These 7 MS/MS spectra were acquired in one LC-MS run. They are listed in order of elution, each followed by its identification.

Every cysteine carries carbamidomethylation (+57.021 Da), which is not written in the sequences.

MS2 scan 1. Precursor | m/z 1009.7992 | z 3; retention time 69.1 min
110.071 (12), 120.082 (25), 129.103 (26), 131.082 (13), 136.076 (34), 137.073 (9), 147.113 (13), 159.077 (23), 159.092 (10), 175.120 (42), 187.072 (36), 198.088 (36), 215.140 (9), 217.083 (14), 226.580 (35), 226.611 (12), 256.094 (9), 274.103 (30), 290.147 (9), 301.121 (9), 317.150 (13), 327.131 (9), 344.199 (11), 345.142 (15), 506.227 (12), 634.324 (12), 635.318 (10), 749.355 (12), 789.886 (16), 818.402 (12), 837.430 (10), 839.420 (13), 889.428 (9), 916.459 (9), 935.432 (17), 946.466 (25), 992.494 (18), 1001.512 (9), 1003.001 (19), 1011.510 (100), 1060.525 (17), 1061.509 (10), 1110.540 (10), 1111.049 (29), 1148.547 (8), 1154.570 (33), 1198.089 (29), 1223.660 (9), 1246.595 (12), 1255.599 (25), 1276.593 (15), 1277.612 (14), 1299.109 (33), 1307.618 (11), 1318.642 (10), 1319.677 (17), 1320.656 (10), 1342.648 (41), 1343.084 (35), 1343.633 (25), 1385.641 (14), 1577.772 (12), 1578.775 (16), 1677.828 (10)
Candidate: ASGESSDSSTDLDVVSTIQNVWDKSEDR (fairly high)
Monoisotopic mass: 3026.3589 Da
Explained intensity: 28%
Cleavages seen: 12 of 27
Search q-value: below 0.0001
Peak annotations:
110.071 12 unassigned
120.082 25 unassigned
129.103 26 unassigned
131.082 13 a2
136.076 34 unassigned
137.073 9 unassigned
147.113 13 unassigned
159.077 23 b2
159.092 10 imm. W
175.120 42 y1
187.072 36 unassigned
198.088 36 b3-H2O
215.140 9 unassigned
217.083 14 unassigned
226.580 35 unassigned
226.611 12 unassigned
256.094 9 internal SGE-H2O
274.103 30 internal SGE
290.147 9 y2
301.121 9 unassigned
317.150 13 a4
327.131 9 b4-H2O
344.199 11 unassigned
345.142 15 b4
506.227 12 y4
634.324 12 y5
635.318 10 unassigned
749.355 12 y6
789.886 16 unassigned
818.402 12 unassigned
837.430 10 unassigned
839.420 13 unassigned
889.428 9 unassigned
916.459 9 unassigned
935.432 17 y7
946.466 25 unassigned
992.494 18 unassigned
1001.512 9 unassigned
1003.001 19 unassigned
1011.510 100 unassigned
1060.525 17 unassigned
1061.509 10 unassigned
1110.540 10 y19++
1111.049 29 unassigned
1148.547 8 y9
1154.570 33 unassigned
1198.089 29 unassigned
1223.660 9 unassigned
1246.595 12 y22-NH3++
1255.599 25 unassigned
1276.593 15 y10
1277.612 14 unassigned
1299.109 33 unassigned
1307.618 11 unassigned
1318.642 10 unassigned
1319.677 17 unassigned
1320.656 10 unassigned
1342.648 41 unassigned
1343.084 35 unassigned
1343.633 25 unassigned
1385.641 14 unassigned
1577.772 12 y13
1578.775 16 y13 isotope
1677.828 10 unassigned

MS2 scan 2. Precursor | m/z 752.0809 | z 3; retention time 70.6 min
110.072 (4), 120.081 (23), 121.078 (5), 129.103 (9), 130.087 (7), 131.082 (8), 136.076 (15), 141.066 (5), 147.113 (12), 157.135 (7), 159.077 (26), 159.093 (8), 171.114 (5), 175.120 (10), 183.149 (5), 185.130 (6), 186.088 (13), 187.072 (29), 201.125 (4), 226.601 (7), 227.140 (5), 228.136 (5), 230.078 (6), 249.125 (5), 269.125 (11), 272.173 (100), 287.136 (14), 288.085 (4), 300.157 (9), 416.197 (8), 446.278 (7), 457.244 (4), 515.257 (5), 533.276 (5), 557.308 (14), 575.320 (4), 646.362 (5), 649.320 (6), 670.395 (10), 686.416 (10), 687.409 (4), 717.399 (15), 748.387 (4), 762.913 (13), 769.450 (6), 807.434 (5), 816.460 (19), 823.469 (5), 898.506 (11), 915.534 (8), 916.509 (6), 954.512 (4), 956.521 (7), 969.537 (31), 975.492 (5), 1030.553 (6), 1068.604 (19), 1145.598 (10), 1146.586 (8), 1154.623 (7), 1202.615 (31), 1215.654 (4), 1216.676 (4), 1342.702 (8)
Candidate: SALAGGLASALSTSLMHPIDTIK (fairly high)
Monoisotopic mass: 2253.2039 Da
Explained intensity: 18%
Cleavages seen: 10 of 22
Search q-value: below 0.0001
Peak annotations:
110.072 4 imm. H
120.081 23 unassigned
121.078 5 unassigned
129.103 9 y1-H2O
130.087 7 y1-NH3
131.082 8 a2
136.076 15 unassigned
141.066 5 b2-H2O
147.113 12 y1
157.135 7 unassigned
159.077 26 b2
159.093 8 unassigned
171.114 5 unassigned
175.120 10 unassigned
183.149 5 unassigned
185.130 6 unassigned
186.088 13 unassigned
187.072 29 unassigned
201.125 4 unassigned
226.601 7 unassigned
227.140 5 unassigned
228.136 5 unassigned
230.078 6 unassigned
249.125 5 unassigned
269.125 11 unassigned
272.173 100 unassigned
287.136 14 unassigned
288.085 4 unassigned
300.157 9 unassigned
416.197 8 unassigned
446.278 7 unassigned
457.244 4 b6
515.257 5 unassigned
533.276 5 unassigned
557.308 14 unassigned
575.320 4 unassigned
646.362 5 unassigned
649.320 6 unassigned
670.395 10 unassigned
686.416 10 y6
687.409 4 unassigned
717.399 15 unassigned
748.387 4 unassigned
762.913 13 unassigned
769.450 6 unassigned
807.434 5 y15++
816.460 19 unassigned
823.469 5 y7
898.506 11 unassigned
915.534 8 unassigned
916.509 6 unassigned
954.512 4 y8
956.521 7 y19++
969.537 31 unassigned
975.492 5 unassigned
1030.553 6 unassigned
1068.604 19 unassigned
1145.598 10 unassigned
1146.586 8 unassigned
1154.623 7 y10
1202.615 31 unassigned
1215.654 4 unassigned
1216.676 4 unassigned
1342.702 8 y12

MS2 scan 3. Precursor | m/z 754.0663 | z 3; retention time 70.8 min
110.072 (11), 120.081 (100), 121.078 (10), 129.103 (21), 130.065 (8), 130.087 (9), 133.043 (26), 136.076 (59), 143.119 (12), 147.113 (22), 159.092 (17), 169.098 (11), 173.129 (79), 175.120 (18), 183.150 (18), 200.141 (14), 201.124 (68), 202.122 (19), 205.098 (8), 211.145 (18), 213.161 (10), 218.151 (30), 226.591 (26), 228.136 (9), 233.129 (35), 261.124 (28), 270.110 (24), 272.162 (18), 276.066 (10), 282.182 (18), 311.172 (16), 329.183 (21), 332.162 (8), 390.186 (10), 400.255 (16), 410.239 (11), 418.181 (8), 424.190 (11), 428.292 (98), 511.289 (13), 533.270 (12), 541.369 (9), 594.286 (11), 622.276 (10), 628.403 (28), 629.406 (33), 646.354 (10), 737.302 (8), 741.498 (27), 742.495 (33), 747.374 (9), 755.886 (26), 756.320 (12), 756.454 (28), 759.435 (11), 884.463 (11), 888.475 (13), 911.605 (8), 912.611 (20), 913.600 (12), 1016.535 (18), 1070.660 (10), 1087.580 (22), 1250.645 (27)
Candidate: SLAGVTVCDAGCGTGLLSIPLAK (fairly high)
Monoisotopic mass: 2259.1603 Da
Explained intensity: 40%
Cleavages seen: 10 of 22
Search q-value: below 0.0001
Peak annotations:
110.072 11 unassigned
120.081 100 unassigned
121.078 10 unassigned
129.103 21 y1-H2O
130.065 8 unassigned
130.087 9 y1-NH3
133.043 26 imm. C(cam)
136.076 59 unassigned
143.119 12 unassigned
147.113 22 y1
159.092 17 unassigned
169.098 11 unassigned
173.129 79 a2
175.120 18 unassigned
183.150 18 unassigned
200.141 14 y2-H2O
201.124 68 b2
202.122 19 unassigned
205.098 8 unassigned
211.145 18 unassigned
213.161 10 unassigned
218.151 30 y2
226.591 26 unassigned
228.136 9 internal AGV
233.129 35 unassigned
261.124 28 unassigned
270.110 24 unassigned
272.162 18 b3
276.066 10 unassigned
282.182 18 internal PLA
311.172 16 b4-H2O
329.183 21 b4
332.162 8 unassigned
390.186 10 unassigned
400.255 16 unassigned
410.239 11 b5-H2O
418.181 8 unassigned
424.190 11 unassigned
428.292 98 y4
511.289 13 b6-H2O
533.270 12 unassigned
541.369 9 y5
594.286 11 unassigned
622.276 10 unassigned
628.403 28 y6
629.406 33 unassigned
646.354 10 unassigned
737.302 8 unassigned
741.498 27 y7
742.495 33 unassigned
747.374 9 unassigned
755.886 26 unassigned
756.320 12 unassigned
756.454 28 unassigned
759.435 11 unassigned
884.463 11 unassigned
888.475 13 unassigned
911.605 8 y9
912.611 20 unassigned
913.600 12 unassigned
1016.535 18 unassigned
1070.660 10 unassigned
1087.580 22 unassigned
1250.645 27 unassigned

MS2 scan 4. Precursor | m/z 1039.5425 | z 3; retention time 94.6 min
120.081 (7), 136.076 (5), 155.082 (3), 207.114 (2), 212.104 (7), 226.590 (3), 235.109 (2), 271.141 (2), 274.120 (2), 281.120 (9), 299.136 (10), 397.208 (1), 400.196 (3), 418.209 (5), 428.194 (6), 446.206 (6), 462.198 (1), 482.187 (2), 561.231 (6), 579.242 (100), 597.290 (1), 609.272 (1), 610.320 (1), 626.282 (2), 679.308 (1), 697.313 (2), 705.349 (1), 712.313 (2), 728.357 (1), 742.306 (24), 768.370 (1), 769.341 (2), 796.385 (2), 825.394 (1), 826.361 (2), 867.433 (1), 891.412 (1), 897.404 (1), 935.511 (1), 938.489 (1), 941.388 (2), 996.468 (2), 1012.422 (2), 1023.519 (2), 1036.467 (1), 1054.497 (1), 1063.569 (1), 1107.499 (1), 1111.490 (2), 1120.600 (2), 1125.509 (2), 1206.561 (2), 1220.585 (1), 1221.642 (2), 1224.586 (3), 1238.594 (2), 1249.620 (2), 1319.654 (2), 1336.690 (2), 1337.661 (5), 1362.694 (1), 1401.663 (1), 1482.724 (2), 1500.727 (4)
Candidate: DSILQSIHEPELISAFDTGGAELLYEIR (fairly high)
Monoisotopic mass: 3115.5714 Da
Explained intensity: 9%
Cleavages seen: 8 of 27
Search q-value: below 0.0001
Peak annotations:
120.081 7 imm. F
136.076 5 imm. Y
155.082 3 unassigned
207.114 2 unassigned
212.104 7 unassigned
226.590 3 unassigned
235.109 2 unassigned
271.141 2 unassigned
274.120 2 unassigned
281.120 9 unassigned
299.136 10 unassigned
397.208 1 unassigned
400.196 3 unassigned
418.209 5 unassigned
428.194 6 unassigned
446.206 6 unassigned
462.198 1 unassigned
482.187 2 unassigned
561.231 6 unassigned
579.242 100 unassigned
597.290 1 unassigned
609.272 1 unassigned
610.320 1 unassigned
626.282 2 unassigned
679.308 1 unassigned
697.313 2 unassigned
705.349 1 unassigned
712.313 2 unassigned
728.357 1 unassigned
742.306 24 unassigned
768.370 1 unassigned
769.341 2 unassigned
796.385 2 unassigned
825.394 1 unassigned
826.361 2 unassigned
867.433 1 unassigned
891.412 1 unassigned
897.404 1 unassigned
935.511 1 y7
938.489 1 unassigned
941.388 2 unassigned
996.468 2 unassigned
1012.422 2 unassigned
1023.519 2 b9
1036.467 1 unassigned
1054.497 1 unassigned
1063.569 1 y9
1107.499 1 unassigned
1111.490 2 unassigned
1120.600 2 y10
1125.509 2 unassigned
1206.561 2 unassigned
1220.585 1 unassigned
1221.642 2 y11
1224.586 3 unassigned
1238.594 2 unassigned
1249.620 2 b11
1319.654 2 y12-NH3
1336.690 2 y12
1337.661 5 unassigned
1362.694 1 b12
1401.663 1 unassigned
1482.724 2 unassigned
1500.727 4 unassigned

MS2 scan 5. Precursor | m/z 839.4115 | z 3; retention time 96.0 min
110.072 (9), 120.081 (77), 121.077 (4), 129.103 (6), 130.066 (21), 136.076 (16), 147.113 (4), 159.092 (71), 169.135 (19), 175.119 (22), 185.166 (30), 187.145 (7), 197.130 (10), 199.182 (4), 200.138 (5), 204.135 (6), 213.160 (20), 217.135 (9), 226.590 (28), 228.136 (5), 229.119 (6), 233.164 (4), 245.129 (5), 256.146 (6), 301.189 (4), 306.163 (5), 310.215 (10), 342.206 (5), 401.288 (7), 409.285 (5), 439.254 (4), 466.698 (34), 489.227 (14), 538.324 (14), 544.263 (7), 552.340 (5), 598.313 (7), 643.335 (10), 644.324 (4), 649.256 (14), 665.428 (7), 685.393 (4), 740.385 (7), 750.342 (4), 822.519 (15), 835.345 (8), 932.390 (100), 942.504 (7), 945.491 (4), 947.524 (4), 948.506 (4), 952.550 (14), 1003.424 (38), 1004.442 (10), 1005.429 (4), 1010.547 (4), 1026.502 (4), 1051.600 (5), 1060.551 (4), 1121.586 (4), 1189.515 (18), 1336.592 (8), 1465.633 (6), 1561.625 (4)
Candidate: VLESDVPVLVEFWAPWCGPCR (high)
Monoisotopic mass: 2515.2028 Da
Explained intensity: 69%
Cleavages seen: 15 of 20
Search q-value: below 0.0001
Peak annotations:
110.072 9 unassigned
120.081 77 imm. F
121.077 4 unassigned
129.103 6 unassigned
130.066 21 unassigned
136.076 16 unassigned
147.113 4 unassigned
159.092 71 imm. W
169.135 19 internal VP-CO
175.119 22 y1
185.166 30 a2
187.145 7 unassigned
197.130 10 internal VP
199.182 4 unassigned
200.138 5 unassigned
204.135 6 unassigned
213.160 20 b2
217.135 9 unassigned
226.590 28 unassigned
228.136 5 unassigned
229.119 6 internal VE
233.164 4 unassigned
245.129 5 unassigned
256.146 6 unassigned
301.189 4 unassigned
306.163 5 unassigned
310.215 10 internal PVL
342.206 5 b3
401.288 7 unassigned
409.285 5 internal VPVL
439.254 4 unassigned
466.698 34 y7++
489.227 14 y4
538.324 14 internal PVLVE
544.263 7 b5
552.340 5 unassigned
598.313 7 unassigned
643.335 10 b6
644.324 4 unassigned
649.256 14 y5
665.428 7 unassigned
685.393 4 internal PVLVEF
740.385 7 b7
750.342 4 unassigned
822.519 15 unassigned
835.345 8 y6
932.390 100 y7
942.504 7 unassigned
945.491 4 unassigned
947.524 4 unassigned
948.506 4 unassigned
952.550 14 b9
1003.424 38 y8
1004.442 10 unassigned
1005.429 4 unassigned
1010.547 4 unassigned
1026.502 4 unassigned
1051.600 5 b10
1060.551 4 unassigned
1121.586 4 unassigned
1189.515 18 y9
1336.592 8 y10
1465.633 6 y11
1561.625 4 unassigned

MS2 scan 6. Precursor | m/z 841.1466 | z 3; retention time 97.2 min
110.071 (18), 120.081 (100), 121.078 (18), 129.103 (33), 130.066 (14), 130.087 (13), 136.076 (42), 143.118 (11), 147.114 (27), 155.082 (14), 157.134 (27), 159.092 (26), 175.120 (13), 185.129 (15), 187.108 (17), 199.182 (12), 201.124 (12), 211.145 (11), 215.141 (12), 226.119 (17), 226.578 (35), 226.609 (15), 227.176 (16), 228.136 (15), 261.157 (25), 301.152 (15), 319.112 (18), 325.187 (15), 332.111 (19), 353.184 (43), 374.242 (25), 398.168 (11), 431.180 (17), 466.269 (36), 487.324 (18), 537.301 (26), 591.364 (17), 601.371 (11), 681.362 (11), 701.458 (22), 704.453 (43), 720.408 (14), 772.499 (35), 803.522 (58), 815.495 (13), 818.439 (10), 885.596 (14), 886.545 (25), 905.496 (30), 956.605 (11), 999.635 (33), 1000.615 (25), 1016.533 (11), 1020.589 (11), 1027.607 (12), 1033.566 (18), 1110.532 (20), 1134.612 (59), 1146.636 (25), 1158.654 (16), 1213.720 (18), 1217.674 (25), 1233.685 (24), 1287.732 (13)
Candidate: QRPLLIVAEDVESDALATLILNK (fairly high)
Monoisotopic mass: 2520.4163 Da
Explained intensity: 29%
Cleavages seen: 9 of 22
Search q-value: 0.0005
Peak annotations:
110.071 18 unassigned
120.081 100 unassigned
121.078 18 unassigned
129.103 33 y1-H2O
130.066 14 unassigned
130.087 13 y1-NH3
136.076 42 unassigned
143.118 11 unassigned
147.114 27 y1
155.082 14 unassigned
157.134 27 unassigned
159.092 26 unassigned
175.120 13 unassigned
185.129 15 unassigned
187.108 17 unassigned
199.182 12 unassigned
201.124 12 unassigned
211.145 11 unassigned
215.141 12 unassigned
226.119 17 unassigned
226.578 35 unassigned
226.609 15 unassigned
227.176 16 unassigned
228.136 15 unassigned
261.157 25 y2
301.152 15 unassigned
319.112 18 unassigned
325.187 15 unassigned
332.111 19 internal ESD
353.184 43 unassigned
374.242 25 y3
398.168 11 unassigned
431.180 17 internal DVES
466.269 36 unassigned
487.324 18 y4
537.301 26 unassigned
591.364 17 b5-NH3
601.371 11 unassigned
681.362 11 unassigned
701.458 22 y6
704.453 43 b6-NH3
720.408 14 unassigned
772.499 35 y7
803.522 58 b7-NH3
815.495 13 unassigned
818.439 10 unassigned
885.596 14 y8
886.545 25 unassigned
905.496 30 unassigned
956.605 11 y9
999.635 33 unassigned
1000.615 25 unassigned
1016.533 11 unassigned
1020.589 11 unassigned
1027.607 12 unassigned
1033.566 18 unassigned
1110.532 20 unassigned
1134.612 59 unassigned
1146.636 25 unassigned
1158.654 16 unassigned
1213.720 18 unassigned
1217.674 25 b11-NH3
1233.685 24 unassigned
1287.732 13 y12

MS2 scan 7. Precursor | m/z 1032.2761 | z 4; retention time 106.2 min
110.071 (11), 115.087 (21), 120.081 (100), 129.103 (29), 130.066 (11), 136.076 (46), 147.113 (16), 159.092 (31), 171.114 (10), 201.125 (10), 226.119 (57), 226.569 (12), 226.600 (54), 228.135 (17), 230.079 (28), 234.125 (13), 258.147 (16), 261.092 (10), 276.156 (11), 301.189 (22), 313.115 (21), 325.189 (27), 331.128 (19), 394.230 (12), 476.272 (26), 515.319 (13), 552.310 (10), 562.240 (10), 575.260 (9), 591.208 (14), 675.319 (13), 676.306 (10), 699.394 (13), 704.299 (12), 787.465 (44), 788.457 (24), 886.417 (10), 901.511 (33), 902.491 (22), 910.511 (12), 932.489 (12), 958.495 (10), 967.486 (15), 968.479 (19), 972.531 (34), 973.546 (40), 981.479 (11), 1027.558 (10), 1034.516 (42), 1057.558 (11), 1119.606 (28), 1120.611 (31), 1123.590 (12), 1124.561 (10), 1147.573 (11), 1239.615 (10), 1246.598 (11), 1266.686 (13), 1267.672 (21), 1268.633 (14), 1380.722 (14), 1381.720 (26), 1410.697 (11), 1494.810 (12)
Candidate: NDTMELTVTDIEKLEQVFSDPQVLNFFANPTITVEK (fairly high)
Monoisotopic mass: 4125.0504 Da
Explained intensity: 43%
Cleavages seen: 13 of 35
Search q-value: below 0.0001
Peak annotations:
110.071 11 unassigned
115.087 21 unassigned
120.081 100 imm. F
129.103 29 y1-H2O
130.066 11 y2-NH3++
136.076 46 unassigned
147.113 16 y1
159.092 31 unassigned
171.114 10 unassigned
201.125 10 unassigned
226.119 57 unassigned
226.569 12 unassigned
226.600 54 unassigned
228.135 17 unassigned
230.079 28 b2
234.125 13 unassigned
258.147 16 y2-H2O
261.092 10 unassigned
276.156 11 y2
301.189 22 unassigned
313.115 21 b3-H2O
325.189 27 internal PQV
331.128 19 b3
394.230 12 y7++
476.272 26 y4
515.319 13 unassigned
552.310 10 unassigned
562.240 10 unassigned
575.260 9 unassigned
591.208 14 b5
675.319 13 unassigned
676.306 10 unassigned
699.394 13 unassigned
704.299 12 b6
787.465 44 y7
788.457 24 unassigned
886.417 10 unassigned
901.511 33 y8
902.491 22 unassigned
910.511 12 unassigned
932.489 12 unassigned
958.495 10 y17-NH3++
967.486 15 unassigned
968.479 19 unassigned
972.531 34 y9
973.546 40 unassigned
981.479 11 unassigned
1027.558 10 unassigned
1034.516 42 unassigned
1057.558 11 unassigned
1119.606 28 y10
1120.611 31 y10 isotope
1123.590 12 unassigned
1124.561 10 unassigned
1147.573 11 unassigned
1239.615 10 unassigned
1246.598 11 unassigned
1266.686 13 y11
1267.672 21 unassigned
1268.633 14 unassigned
1380.722 14 y12
1381.720 26 unassigned
1410.697 11 unassigned
1494.810 12 y26-H2O++

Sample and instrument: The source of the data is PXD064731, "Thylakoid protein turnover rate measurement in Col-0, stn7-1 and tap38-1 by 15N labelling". The sample was taken from Arabidopsis thaliana. Digest: trypsin. Precursors were fragmented using HCD; instrument: Orbitrap Exploris 240.